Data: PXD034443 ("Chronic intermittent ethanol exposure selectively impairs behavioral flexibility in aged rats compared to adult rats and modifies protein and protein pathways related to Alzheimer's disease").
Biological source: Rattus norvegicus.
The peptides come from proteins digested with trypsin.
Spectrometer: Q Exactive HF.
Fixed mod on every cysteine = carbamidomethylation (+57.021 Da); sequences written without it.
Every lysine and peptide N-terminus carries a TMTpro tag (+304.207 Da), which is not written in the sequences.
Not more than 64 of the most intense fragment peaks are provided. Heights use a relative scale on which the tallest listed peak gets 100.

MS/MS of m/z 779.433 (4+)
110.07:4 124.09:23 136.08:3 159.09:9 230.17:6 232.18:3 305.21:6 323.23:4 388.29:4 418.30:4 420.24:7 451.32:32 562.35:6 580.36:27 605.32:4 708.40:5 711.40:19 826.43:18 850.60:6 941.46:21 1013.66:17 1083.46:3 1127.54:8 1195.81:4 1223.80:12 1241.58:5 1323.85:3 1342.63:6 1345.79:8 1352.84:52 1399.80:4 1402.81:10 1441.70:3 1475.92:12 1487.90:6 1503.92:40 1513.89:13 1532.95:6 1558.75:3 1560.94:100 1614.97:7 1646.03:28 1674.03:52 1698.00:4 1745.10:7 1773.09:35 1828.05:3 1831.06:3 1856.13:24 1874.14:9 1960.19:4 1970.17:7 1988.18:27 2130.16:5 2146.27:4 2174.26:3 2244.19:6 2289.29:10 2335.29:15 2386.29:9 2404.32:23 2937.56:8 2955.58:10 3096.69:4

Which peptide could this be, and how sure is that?
LKYPIEHGIITNWDDMEK
ID confidence: 99%
Could also be: none

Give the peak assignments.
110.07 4 H immonium
124.09 23 n/a
136.08 3 Y immonium
159.09 9 W immonium
230.17 6 n/a
232.18 3 n/a
305.21 6 cleaved tag
323.23 4 n/a
388.29 4 n/a
418.30 4 b1
420.24 7 n/a
451.32 32 y1
562.35 6 y2-H2O
580.36 27 y2
605.32 4 n/a
708.40 5 n/a
711.40 19 y3
826.43 18 y4
850.60 6 b2
941.46 21 y5
1013.66 17 b3
1083.46 3 n/a
1127.54 8 y6
1195.81 4 a5
1223.80 12 b5
1241.58 5 y7
1323.85 3 n/a
1342.63 6 y8
1345.79 8 n/a
1352.84 52 b6
1399.80 4 n/a
1402.81 10 n/a
1441.70 3 n/a
1475.92 12 n/a
1487.90 6 n/a
1503.92 40 n/a
1513.89 13 n/a
1532.95 6 n/a
1558.75 3 n/a
1560.94 100 n/a
1614.97 7 n/a
1646.03 28 n/a
1674.03 52 n/a
1698.00 4 n/a
1745.10 7 a10
1773.09 35 b10
1828.05 3 n/a
1831.06 3 n/a
1856.13 24 b11-H2O
1874.14 9 b11
1960.19 4 a12
1970.17 7 b12-H2O
1988.18 27 b12
2130.16 5 n/a
2146.27 4 a13
2174.26 3 b13
2244.19 6 n/a
2289.29 10 b14
2335.29 15 n/a
2386.29 9 b15-H2O
2404.32 23 b15
2937.56 8 n/a
2955.58 10 n/a
3096.69 4 n/a

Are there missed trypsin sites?
1 altogether: after K2.